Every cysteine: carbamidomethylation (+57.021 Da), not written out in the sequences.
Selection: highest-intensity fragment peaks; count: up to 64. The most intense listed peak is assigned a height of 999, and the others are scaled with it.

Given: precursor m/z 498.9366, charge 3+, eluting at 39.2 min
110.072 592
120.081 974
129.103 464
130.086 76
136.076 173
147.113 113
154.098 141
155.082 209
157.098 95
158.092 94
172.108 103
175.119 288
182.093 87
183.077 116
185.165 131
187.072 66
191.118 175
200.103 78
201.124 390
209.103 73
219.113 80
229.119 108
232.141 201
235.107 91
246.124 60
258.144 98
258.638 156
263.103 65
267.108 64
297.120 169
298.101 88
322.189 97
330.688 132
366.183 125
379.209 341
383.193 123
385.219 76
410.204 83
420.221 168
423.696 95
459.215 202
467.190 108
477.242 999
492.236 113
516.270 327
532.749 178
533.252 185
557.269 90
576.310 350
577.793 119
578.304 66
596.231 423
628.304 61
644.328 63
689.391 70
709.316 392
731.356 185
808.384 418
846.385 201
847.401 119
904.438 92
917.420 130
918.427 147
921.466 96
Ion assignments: 110.07 is immonium H; 129.10 is a2; 130.09 is y1-NH3; 147.11 is y1; 157.10 is b2; 258.14 is y2-H2O; 330.69 is y5²⁺; 577.79 is y9²⁺; 904.44 is y7
Best match: GVLAHLEDIRDEK [0.60]
Measured neutral mass: 1493.788 Da

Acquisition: The peptides result from digestion with trypsin. The spectra were recorded with HCD fragmentation.